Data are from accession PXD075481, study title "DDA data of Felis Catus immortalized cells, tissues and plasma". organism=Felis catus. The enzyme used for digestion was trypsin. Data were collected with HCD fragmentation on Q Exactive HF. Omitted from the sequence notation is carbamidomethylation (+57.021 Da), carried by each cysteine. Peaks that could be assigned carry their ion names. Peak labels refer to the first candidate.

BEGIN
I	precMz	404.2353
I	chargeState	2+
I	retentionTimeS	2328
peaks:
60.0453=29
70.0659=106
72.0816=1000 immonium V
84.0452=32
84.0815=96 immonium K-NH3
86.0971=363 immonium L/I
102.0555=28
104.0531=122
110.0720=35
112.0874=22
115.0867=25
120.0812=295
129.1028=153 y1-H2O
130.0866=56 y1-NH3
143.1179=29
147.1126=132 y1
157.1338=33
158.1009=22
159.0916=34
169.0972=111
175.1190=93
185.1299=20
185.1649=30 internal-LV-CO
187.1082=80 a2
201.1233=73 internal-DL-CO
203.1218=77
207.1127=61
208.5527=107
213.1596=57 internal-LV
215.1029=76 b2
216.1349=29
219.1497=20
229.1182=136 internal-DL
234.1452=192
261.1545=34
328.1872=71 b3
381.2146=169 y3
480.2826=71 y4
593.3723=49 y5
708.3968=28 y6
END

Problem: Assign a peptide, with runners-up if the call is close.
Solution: VDLVAYK
Reliability: 0.98

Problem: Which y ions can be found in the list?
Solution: y1, y3, y4, y5 and y6.

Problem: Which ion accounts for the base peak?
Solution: m/z 72.0816 is identified as immonium V, representing the immonium ion of valine.